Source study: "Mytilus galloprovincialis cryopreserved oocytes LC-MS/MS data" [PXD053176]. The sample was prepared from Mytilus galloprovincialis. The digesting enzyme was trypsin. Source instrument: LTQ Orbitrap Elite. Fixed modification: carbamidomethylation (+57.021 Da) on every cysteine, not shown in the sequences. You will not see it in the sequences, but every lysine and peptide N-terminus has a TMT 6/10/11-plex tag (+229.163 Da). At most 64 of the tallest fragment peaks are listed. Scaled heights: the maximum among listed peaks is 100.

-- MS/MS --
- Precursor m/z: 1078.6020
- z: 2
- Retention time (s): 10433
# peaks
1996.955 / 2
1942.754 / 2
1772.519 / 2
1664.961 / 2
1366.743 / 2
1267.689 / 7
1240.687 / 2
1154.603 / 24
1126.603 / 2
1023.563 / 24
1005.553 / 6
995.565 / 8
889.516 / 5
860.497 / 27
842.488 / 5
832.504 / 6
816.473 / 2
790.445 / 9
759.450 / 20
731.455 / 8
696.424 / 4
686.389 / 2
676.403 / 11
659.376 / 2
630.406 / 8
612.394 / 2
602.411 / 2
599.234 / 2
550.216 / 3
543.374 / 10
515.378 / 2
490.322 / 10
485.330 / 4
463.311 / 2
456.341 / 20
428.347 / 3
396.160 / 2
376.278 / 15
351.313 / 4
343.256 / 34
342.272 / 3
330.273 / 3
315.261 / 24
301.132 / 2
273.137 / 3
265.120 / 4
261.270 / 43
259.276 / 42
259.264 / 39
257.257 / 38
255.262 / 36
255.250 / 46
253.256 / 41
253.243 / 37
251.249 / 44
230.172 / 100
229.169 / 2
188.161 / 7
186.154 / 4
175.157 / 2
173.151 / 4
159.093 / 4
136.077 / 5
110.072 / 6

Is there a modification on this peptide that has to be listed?
No, none to report.

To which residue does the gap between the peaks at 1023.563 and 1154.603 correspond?
The step is 131.040; methionine (M) has residue mass 131.040 and matches it.

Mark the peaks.
376.278,y1
490.322,y2
676.403,y3
790.445,y4
889.516,y5
343.256,b1
456.341,b2
543.374,b3
630.406,b4
759.450,b5
860.497,b6
1023.563,b7
1154.603,b8
1267.689,b9
659.376,y3-NH3
612.394,b4-H2O
842.488,b6-H2O
1005.553,b7-H2O
315.261,a1
428.347,a2
515.378,a3
602.411,a4
731.455,a5
832.504,a6
995.565,a7
1126.603,a8
396.160,TYM internal
136.077,Y immonium
159.093,W immonium
230.172,tag ion

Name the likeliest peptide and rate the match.
LLSSETYMLVNWNK - 0.99

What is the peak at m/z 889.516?
m/z 889.516 is due to y5, that is, the last 5 residues (VNWNK), charge 1+.

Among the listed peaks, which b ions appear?
b1, b2, b3, b4, b5, b6, b7, b8 and b9.

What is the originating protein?
VWFD domain-containing protein (MGAL_10B086551, A0A8B6HLW0), residues 191 to 204 (not unique: other genes encoding it, 1).